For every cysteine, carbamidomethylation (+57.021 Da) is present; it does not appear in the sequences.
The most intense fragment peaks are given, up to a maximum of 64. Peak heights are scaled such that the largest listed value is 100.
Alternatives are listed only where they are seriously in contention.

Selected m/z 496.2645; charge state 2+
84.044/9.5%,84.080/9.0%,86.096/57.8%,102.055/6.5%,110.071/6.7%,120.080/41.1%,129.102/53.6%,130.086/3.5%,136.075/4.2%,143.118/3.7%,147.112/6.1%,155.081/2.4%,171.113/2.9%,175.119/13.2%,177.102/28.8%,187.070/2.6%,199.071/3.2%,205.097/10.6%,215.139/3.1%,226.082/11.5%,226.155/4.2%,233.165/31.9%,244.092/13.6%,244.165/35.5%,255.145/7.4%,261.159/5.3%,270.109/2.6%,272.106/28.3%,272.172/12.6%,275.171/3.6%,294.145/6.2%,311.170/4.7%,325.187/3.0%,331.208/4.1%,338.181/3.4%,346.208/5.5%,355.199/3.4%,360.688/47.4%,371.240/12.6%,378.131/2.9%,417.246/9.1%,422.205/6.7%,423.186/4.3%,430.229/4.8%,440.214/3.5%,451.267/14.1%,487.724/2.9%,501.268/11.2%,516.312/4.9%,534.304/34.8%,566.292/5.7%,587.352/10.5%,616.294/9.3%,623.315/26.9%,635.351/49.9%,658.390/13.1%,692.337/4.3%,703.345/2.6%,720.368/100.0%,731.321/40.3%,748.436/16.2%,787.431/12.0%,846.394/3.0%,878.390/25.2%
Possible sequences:
1) ENITYVPR, 99%
Modified residues: none
Elemental formula: C44H70N12O14
Error: +1.0 ppm
Explained intensity: 27%
Bond coverage: 6 of 7
Taxon: Toxoplasma gondii
Annotation:
175.119	y1
272.172	y2
371.240	y3
534.304	y4
635.351	y5
748.436	y6
244.092	b2
255.145	y2-NH3
226.082	b2-H2O
440.214	b4-H2O
102.055	a1
84.044	immonium E-H2O
86.096	immonium L/I
136.075	immonium Y

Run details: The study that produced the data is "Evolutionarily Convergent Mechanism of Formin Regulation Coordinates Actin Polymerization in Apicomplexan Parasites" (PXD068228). In terms of species, the sample is from Toxoplasma gondii ME49. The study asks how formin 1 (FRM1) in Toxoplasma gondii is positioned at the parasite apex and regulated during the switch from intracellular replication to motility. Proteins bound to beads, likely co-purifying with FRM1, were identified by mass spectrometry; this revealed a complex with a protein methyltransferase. Sample details: strain: ME49; extract: in-gel tryptic digest. Proteins were digested with trypsin. Tandem mass spectra were obtained on Orbitrap Eclipse.